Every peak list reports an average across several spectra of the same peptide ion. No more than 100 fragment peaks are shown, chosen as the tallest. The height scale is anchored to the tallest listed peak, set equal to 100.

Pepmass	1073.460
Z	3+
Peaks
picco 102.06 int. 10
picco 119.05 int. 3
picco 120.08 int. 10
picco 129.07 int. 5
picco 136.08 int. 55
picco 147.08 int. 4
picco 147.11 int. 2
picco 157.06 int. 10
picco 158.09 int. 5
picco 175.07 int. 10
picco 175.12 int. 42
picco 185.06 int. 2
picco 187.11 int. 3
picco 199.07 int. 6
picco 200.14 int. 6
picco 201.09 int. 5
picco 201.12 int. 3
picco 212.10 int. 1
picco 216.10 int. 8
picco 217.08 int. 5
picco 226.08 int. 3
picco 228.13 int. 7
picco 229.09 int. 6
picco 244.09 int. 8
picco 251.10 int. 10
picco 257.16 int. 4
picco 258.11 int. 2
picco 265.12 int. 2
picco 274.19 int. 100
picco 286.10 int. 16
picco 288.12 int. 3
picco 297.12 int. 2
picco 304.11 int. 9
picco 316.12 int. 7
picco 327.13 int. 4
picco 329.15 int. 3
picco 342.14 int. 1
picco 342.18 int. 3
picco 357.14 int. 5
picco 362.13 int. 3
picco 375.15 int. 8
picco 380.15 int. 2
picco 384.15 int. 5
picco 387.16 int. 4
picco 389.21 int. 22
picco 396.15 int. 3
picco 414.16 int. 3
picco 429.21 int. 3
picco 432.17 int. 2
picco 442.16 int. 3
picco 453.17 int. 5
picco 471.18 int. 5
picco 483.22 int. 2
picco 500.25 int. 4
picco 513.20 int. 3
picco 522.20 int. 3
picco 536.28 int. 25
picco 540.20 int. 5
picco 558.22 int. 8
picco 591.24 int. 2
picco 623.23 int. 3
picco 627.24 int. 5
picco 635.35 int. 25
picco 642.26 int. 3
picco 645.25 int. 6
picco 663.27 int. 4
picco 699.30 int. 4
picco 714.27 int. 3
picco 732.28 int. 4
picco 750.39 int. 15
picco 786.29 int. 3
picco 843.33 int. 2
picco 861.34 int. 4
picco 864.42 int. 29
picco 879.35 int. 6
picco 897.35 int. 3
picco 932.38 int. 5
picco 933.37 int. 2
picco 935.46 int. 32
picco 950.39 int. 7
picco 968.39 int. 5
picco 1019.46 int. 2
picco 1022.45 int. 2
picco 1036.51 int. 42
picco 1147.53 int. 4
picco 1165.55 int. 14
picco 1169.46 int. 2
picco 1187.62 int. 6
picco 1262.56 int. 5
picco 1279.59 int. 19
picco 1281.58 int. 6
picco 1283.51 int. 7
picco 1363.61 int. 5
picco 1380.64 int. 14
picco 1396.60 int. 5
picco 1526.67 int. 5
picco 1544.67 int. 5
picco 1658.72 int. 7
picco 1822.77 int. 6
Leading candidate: SSEAGGSSSFASNN(deam)IYDYTNETANDVFDVR (75%); SSEAGGSSSFASN(deam)NIYDYTNETANDVFDVR (25%)
Protein: Maltoporin (lamB, P02943)
Residues: 171-200
Species: Escherichia coli
Labelled peaks, taking the likeliest candidate: 102.06: E immonium, 120.08: F immonium, 129.07: int. AG, 136.08: Y immonium, 147.08: a2, 157.06: b2-18, 158.09: y1-17, 175.07: b2, 175.12: y1, 199.07: int. SE-18, 201.09: int. EA, 216.10: int. TN, 217.08: int. SE, 226.08: int. NE-18, 244.09: int. NE, 257.16: y2-17, 258.11: int. EAG, 265.12: int. YT, 274.19: y2, 286.10: b3-18, 288.12: int. SEA, 304.11: b3, 329.15: int. NDV, 357.14: b4-18, 362.13: int. DYT-18, 375.15: b4, 380.15: int. DYT, 389.21: y3, 414.16: b5-18, 432.17: b5, 442.16: int. YDY, 471.18: b6-18, 536.28: y4, 558.22: b7-18, 635.35: y5, 645.25: b8-18, 663.27: b8, 732.28: b9-18, 750.39: y6, 864.42: y7, 879.35: b10-18, 897.35: b10, 935.46: y8, 950.39: b11-18, 968.39: b11, 1036.51: y9, 1147.53: y10-18, 1165.55: y10, 1169.46: b13, 1262.56: y11-17, 1279.59: y11, 1363.61: y12-17, 1380.64: y12, 1526.67: y13-17, 1658.72: y14

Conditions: Origin (species): Escherichia coli. Fragmentation: HCD.